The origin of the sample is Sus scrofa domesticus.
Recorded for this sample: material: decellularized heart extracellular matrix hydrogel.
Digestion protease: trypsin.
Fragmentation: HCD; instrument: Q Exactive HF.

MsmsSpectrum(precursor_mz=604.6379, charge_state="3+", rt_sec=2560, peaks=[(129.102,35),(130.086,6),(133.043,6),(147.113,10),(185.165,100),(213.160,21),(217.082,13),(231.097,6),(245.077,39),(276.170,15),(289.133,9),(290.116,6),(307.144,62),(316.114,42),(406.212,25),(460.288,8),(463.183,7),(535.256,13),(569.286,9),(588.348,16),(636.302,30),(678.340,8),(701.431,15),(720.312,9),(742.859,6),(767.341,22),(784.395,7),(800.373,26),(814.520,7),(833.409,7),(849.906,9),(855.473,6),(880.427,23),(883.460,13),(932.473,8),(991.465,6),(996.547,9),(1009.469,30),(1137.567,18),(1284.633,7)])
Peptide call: LVDEAFKELMTEVC(+57.02)K, probability 99%
Modifications: carbamidomethylation on C14
Elemental formula: C79H130N18O26S2
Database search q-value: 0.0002
Assigned peaks:
a2	185.165
y2	307.144
internal DEA	316.114
internal DE	245.077
y1-H2O	129.102
y5	636.302
y8	1009.469
y13++	800.373
y3	406.212
y7	880.427
y6	767.341
b2	213.160
y9	1137.567
internal FK	276.170
internal DE-CO	217.082
y4	535.256
y1	147.113
y14++	849.906
y9++	569.286
y2-H2O	289.133
b8	932.473
y11++	678.340
y10	1284.633
internal DEAF	463.183
imm. C(cam)	133.043
y1-NH3	130.086
y2-NH3	290.116
y12++	742.859
y8-H2O	991.465
internal TE	231.097